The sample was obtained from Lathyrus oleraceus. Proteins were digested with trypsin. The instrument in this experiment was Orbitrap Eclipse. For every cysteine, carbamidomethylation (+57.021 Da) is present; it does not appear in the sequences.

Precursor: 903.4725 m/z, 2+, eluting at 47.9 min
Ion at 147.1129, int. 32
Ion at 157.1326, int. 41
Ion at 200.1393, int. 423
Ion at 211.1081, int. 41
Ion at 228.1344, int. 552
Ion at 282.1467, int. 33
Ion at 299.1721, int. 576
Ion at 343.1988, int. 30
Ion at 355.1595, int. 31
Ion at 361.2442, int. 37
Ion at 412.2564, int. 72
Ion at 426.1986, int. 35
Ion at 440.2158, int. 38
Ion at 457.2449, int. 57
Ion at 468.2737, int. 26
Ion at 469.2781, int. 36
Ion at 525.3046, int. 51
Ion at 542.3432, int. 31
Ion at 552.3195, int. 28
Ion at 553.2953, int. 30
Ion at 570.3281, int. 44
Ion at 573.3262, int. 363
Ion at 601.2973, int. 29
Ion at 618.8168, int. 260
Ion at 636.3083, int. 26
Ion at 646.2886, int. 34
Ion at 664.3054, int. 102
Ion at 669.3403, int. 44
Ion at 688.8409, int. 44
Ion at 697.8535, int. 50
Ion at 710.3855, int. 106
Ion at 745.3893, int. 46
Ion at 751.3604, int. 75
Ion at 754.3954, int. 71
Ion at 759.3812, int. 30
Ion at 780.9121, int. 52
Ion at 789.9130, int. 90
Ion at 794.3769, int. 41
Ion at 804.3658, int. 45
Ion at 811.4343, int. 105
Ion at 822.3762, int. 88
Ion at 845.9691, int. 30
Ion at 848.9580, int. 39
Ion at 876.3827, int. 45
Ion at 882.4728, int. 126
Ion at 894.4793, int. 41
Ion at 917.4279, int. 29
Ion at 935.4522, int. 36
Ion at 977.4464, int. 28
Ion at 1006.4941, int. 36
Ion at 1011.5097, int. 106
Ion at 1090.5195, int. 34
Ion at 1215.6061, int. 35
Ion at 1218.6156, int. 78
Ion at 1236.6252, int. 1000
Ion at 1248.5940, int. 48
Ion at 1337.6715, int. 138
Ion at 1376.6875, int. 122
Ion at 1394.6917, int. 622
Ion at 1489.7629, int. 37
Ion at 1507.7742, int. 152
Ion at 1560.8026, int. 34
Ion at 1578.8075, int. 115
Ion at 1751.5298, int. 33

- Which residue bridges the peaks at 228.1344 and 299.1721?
  The step is 71.0377; alanine (A) has residue mass 71.0371 and matches it.

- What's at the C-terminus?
  Lysine, written K.

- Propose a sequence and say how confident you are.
  NIAIGTPQEATHPDTLK (99%)

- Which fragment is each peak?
  147.11 = y1, 200.14 = a2, 211.11 = b2-NH3, 228.13 = b2, 282.15 = b3-NH3, 299.17 = b3, 343.20 = int AIGT, 355.16 = int PQE, 361.24 = y3, 412.26 = b4, 426.20 = int PQEA, 469.28 = b5, 552.32 = b6-H2O, 553.30 = b6-NH3, 570.33 = b6, 573.33 = y5, 618.82 = y11^2, 664.31 = int PQEATH, 669.34 = y12^2, 688.84 = y13-H2O^2, 697.85 = y13^2, 710.39 = y6, 745.39 = y14-H2O^2, 754.40 = y14^2, 780.91 = y15-H2O^2, 789.91 = y15^2, 811.43 = y7, 882.47 = y8, 894.48 = precursor-H2O^2, 1011.51 = y9, 1215.61 = b12-H2O, 1218.62 = y11-H2O, 1236.63 = y11, 1337.67 = y12, 1376.69 = y13-H2O, 1394.69 = y13, 1489.76 = y14-H2O, 1507.77 = y14, 1560.80 = y15-H2O, 1578.81 = y15

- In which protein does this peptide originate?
  Probable aquaporin TIP-type (tip1-1, Q9XGG6, Pisum sativum), residues 5 to 21.

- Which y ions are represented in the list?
  y1, y3, y5, y6, y7, y8, y9, y11, y12, y13, y14 and y15.